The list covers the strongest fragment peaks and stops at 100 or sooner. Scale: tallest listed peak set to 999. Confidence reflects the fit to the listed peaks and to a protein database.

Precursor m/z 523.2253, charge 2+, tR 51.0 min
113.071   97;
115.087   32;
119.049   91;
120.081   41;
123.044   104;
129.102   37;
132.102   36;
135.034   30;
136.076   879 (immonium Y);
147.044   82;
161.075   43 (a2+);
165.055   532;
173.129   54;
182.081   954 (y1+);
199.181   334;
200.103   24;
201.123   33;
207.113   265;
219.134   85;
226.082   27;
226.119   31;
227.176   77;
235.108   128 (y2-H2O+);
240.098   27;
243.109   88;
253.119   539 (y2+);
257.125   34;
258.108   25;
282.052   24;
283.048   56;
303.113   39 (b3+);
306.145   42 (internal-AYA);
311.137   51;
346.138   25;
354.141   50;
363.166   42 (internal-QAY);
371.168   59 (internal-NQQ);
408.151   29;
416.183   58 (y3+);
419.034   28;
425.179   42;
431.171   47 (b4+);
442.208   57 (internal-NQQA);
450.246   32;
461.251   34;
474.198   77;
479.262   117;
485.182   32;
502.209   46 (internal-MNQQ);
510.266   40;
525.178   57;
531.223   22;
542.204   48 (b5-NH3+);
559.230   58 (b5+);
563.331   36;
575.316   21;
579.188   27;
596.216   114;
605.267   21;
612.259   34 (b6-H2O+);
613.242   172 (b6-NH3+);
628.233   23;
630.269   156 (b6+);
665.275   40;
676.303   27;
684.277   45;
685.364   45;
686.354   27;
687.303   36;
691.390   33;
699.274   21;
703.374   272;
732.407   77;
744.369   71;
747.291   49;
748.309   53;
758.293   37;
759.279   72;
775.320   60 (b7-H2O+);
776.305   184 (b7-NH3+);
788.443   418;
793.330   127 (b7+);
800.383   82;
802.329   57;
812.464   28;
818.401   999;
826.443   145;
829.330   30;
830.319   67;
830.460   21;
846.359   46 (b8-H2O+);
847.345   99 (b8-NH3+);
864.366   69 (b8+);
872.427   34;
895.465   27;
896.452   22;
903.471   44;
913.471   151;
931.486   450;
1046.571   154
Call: GMNQQAYAY
Match confidence: 0.99
Modifications: none | Explained intensity: 37% | Backbone bonds with an ion: 6 of 8 | Protein's organism: Homo sapiens | Measured neutral mass: 1044.436 Da
Probably mixed in: ILDQREASI, 2+, precursor 522.79. Ions: 132.102 = y1+, 219.134 = y2+, 227.176 = b2+, 575.316 = y5+, 703.374 = y6+, 818.401 = y7+, 826.443 = b7+, 913.471 = b8+, 931.486 = y8+

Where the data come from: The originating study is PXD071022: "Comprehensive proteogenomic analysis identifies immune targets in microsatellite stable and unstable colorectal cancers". Species of origin: Homo sapiens. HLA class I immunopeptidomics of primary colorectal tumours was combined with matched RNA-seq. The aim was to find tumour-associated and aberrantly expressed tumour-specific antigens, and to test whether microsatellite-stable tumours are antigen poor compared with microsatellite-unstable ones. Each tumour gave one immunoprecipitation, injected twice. Sample details: material: primary tumor tissue (colon); clinical group: gastrointestinal stromal tumor; extract: HLA class I peptides (W6/32 immunoprecipitation). Sample preparation did not include digestion with a protease. Recorded on Orbitrap Ascend.